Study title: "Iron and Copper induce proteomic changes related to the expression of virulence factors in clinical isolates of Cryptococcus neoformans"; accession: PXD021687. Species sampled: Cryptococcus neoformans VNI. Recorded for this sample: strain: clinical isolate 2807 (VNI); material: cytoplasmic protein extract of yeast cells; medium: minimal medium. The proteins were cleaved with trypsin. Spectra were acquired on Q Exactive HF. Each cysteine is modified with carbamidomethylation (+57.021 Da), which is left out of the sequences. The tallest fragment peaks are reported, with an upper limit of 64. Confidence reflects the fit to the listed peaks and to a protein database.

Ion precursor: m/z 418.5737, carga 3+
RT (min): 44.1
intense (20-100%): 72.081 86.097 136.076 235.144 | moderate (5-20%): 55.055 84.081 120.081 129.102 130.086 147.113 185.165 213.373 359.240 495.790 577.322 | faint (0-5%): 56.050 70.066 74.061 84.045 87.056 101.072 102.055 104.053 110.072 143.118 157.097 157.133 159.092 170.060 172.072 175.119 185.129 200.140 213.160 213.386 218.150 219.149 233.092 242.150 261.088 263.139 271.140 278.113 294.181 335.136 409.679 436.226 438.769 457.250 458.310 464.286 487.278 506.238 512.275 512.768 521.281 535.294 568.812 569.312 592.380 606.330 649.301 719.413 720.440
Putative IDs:
#1 VLQGHIAVSMAK 99%
Modifications: none | Error: +2.5 ppm | Explained intensity: 56% | Cleavages seen: 8 of 11 | Order not fixed by the main ion series: V1-L2, G4-H5, S9-M10
Assignments: 72.081 Imm-V | 86.097 Imm-L/I | 185.165 a_2 | 129.102 y_1-H2O | 147.113 y_1 | 84.081 Imm-K-NH3 | 130.086 y_1-NH3 | 512.768 y_10-NH3++ | 101.072 Imm-Q | 213.160 b_2 | 606.330 y_6 | 185.129 internal-IA | 157.133 internal-IA-CO | 110.072 Imm-H | 84.045 Imm-Q-NH3 | 521.281 y_10++ | 512.275 y_10-H2O++ | 569.312 y_11-NH3++ | 436.226 y_4 | 104.053 Imm-M | 568.812 y_11-H2O++ | 218.150 y_2 | 535.294 b_5 | 74.061 y_1++ | 242.150 internal-LQ | 200.140 y_2-H2O | 457.250 y_9++ | 719.413 b_7